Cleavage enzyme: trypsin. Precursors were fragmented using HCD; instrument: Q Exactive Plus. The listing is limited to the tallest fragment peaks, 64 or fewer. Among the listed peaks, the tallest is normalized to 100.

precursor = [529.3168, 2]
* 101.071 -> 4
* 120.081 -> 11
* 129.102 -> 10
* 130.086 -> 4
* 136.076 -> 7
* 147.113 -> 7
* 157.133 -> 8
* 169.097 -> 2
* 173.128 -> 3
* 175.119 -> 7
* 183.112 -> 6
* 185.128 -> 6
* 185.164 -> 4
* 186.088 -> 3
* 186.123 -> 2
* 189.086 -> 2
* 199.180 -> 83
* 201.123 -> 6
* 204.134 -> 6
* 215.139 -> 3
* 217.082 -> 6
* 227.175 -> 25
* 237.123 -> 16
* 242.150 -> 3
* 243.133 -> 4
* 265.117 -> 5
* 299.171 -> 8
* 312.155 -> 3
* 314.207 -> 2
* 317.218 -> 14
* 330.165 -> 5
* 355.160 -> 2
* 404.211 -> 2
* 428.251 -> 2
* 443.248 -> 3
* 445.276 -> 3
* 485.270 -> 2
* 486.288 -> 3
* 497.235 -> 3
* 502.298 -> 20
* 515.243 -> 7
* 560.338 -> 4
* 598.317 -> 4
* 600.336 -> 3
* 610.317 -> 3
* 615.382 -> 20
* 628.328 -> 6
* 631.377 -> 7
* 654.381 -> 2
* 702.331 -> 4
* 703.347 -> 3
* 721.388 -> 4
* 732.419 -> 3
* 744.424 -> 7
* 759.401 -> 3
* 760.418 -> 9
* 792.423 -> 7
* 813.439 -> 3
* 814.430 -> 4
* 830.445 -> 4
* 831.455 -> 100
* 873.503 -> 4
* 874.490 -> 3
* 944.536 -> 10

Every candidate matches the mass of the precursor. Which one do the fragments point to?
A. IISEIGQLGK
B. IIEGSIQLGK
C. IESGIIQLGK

IISEIGQLGK, option A. b and y ions that find a matching peak: 12 for A, 7 for B and 7 for C.

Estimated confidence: almost certain, 99%
Ions assigned: {"101.07": "imm Q", "129.10": "y1-H2O+", "130.09": "y1-NH3+", "147.11": "y1+", "173.13": "int IS-CO", "183.11": "int IS-H2O", "186.09": "int GQ", "186.12": "y2-H2O+", "189.09": "int SE-CO", "199.18": "a2+", "201.12": "int IS", "204.13": "y2+", "215.14": "int EI-CO", "217.08": "int SE", "227.18": "b2+", "242.15": "int QL", "243.13": "int EI", "299.17": "int IGQ", "312.16": "int ISE-H2O", "314.21": "b3+", "317.22": "y3+", "330.17": "int ISE", "428.25": "y4-NH3+", "443.25": "b4+", "445.28": "y4+", "485.27": "y5-NH3+", "502.30": "y5+", "615.38": "y6+", "744.42": "y7+", "813.44": "y8-H2O+", "814.43": "y8-NH3+", "831.46": "y8+", "944.54": "y9+"}